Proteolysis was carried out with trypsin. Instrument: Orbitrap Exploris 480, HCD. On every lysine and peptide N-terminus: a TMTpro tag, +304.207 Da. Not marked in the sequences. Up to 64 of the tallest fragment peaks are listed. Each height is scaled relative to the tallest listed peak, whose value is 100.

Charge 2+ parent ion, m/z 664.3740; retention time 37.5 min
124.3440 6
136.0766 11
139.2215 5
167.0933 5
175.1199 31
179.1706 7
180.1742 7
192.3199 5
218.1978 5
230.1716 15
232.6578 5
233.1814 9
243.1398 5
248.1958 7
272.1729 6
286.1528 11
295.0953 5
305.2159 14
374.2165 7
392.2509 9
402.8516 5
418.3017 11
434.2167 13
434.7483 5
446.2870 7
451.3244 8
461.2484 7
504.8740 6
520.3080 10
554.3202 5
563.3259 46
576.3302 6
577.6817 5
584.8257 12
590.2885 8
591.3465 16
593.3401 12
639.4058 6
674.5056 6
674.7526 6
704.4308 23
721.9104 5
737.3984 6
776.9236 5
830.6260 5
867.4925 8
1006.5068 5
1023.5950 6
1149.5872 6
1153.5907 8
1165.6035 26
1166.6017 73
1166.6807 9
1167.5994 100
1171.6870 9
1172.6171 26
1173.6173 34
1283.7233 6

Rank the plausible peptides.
{"SQALYSAQR": "high"}

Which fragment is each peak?
136.0766,Y immonium
175.1199,y(1)
286.1528,y(2)-NH3
305.2159,tag ion
374.2165,y(3)
392.2509,b(1)
461.2484,y(4)
520.3080,b(2)
591.3465,b(3)
704.4308,b(4)
737.3984,y(6)
867.4925,b(5)

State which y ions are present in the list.
y1, y3, y4 and y6.

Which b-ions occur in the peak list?
b1, b2, b3, b4 and b5.

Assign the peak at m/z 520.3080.
m/z 520.3080: b(2), the first 2 residues (SQ), charge 1+.

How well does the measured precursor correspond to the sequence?
Expected m/z 664.3681; deviation +8.9 ppm.